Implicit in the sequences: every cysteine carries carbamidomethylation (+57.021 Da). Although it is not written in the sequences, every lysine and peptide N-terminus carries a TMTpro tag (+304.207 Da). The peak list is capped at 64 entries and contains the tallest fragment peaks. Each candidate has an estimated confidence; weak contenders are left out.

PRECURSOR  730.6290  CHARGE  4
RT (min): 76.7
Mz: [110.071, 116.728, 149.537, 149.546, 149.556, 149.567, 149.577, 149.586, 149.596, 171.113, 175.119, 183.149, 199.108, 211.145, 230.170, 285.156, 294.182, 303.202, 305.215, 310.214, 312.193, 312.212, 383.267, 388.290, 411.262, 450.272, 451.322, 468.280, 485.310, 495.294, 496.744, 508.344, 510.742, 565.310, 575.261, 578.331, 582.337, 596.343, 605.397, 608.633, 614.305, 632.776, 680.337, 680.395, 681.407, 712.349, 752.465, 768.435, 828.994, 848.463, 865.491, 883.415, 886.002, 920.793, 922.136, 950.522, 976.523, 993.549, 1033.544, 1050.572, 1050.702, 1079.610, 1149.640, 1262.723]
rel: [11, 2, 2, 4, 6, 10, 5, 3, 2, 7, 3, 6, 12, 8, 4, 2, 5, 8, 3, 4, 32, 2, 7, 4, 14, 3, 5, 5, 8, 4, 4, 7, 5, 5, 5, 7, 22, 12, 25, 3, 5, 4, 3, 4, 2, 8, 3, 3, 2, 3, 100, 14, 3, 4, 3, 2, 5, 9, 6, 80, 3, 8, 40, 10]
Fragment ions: 110.071 H immonium; 303.202 y3++; 305.215 intact tag; 451.322 y1; 468.280 b1; 508.344 y2; 510.742 b6++; 575.261 b7++; 605.397 y3; 614.305 b11+++; 632.776 b8++; 680.337 b13+++; 712.349 b3; 752.465 y4; 883.415 b5; 886.002 y11++; 950.522 y12++; 1079.610 y7
Candidate: YEDGNHEDGSKPTEFPGK - high
Formula: C110[13C]21H198N26[15N]6O42; Calculated monoisotopic mass: 2918.4868 Da; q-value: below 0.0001; Protein match: Proliferation marker protein Ki-67 (Mki67, E9PVX6); Residues: 97-114; Order taken from the database: E2-D3, G4-N5, G9-K11, P12-T13

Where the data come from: Biological source: Mus musculus. Proteolytic enzyme: trypsin. Measured on Orbitrap Fusion (HCD).